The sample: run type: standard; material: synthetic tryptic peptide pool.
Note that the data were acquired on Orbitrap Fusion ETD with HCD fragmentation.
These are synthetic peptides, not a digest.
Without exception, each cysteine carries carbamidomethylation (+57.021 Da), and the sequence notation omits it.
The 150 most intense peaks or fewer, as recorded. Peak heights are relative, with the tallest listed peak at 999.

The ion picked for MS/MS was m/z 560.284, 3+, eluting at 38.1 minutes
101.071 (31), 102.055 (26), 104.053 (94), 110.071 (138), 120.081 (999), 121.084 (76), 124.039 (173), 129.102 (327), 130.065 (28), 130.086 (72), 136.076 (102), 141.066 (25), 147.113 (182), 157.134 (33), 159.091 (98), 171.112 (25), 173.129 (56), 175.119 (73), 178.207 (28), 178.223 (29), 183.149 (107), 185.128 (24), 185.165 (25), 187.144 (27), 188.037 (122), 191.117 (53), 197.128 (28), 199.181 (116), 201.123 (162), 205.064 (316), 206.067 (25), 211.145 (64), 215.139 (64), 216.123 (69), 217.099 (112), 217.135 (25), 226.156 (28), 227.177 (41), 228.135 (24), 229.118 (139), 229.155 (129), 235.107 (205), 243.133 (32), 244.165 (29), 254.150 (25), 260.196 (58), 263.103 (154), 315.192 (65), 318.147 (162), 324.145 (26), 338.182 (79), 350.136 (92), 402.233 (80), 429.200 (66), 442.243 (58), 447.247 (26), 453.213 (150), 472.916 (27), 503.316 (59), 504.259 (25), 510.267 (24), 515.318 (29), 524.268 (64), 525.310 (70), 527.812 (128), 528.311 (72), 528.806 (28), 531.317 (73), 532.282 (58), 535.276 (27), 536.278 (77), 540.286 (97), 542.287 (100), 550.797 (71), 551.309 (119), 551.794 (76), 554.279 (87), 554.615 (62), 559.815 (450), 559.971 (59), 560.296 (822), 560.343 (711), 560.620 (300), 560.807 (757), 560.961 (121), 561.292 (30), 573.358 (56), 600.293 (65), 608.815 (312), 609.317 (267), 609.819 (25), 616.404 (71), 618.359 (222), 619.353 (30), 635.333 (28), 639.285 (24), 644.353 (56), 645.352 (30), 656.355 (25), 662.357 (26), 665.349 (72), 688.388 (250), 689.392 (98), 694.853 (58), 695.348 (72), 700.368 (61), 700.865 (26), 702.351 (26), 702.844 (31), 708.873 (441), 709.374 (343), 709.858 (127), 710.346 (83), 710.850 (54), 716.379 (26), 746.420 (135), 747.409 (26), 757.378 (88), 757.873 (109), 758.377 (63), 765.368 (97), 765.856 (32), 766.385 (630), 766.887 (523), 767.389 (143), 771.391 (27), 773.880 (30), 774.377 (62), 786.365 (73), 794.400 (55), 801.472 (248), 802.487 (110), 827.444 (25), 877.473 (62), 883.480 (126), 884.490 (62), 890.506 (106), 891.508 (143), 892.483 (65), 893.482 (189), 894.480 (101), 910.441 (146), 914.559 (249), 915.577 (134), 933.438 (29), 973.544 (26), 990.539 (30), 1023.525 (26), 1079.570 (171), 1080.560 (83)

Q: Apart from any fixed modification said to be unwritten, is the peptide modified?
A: No, there is none to report.

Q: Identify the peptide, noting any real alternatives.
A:
1. FDSLHWFQSVREK | 99%

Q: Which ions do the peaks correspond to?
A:
101.071  immonium Q
102.055  immonium E
110.071  immonium H
120.081  immonium F
121.084  immonium F M+1
129.102  y_1-H2O
130.065  y_2-NH3²⁺
130.086  y_1-NH3
147.113  y_1
159.091  immonium W
173.129  int SL-CO
201.123  int SL
235.107  a_2
263.103  b_2
324.145  int HW
338.182  int SLH
350.136  b_3
447.247  y_7²⁺
453.213  int DSLH
472.916  y_11³⁺
524.268  int SLHW
531.317  y_4
540.286  y_8²⁺
554.279  precursor-H2O³⁺
554.615  precursor-H2O³⁺ M+1
608.815  y_9²⁺
609.317  y_9²⁺ M+1
609.819  y_9²⁺ M+2
618.359  y_5
619.353  y_5 M+1
656.355  y_10-H2O²⁺
665.349  y_10²⁺
700.368  y_11-NH3²⁺
700.865  y_11-NH3²⁺ M+1
702.351  b_11²⁺
702.844  b_11²⁺ M+1
708.873  y_11²⁺
709.374  y_11²⁺ M+1
746.420  y_6
757.378  y_12-H2O²⁺
757.873  b_12-H2O²⁺
758.377  b_12-H2O²⁺ M+1
766.385  y_12²⁺
766.887  y_12²⁺ M+1
767.389  y_12²⁺ M+2
786.365  b_6
893.482  y_7
894.480  y_7 M+1
933.438  b_7
1079.570  y_8
1080.560  y_8 M+1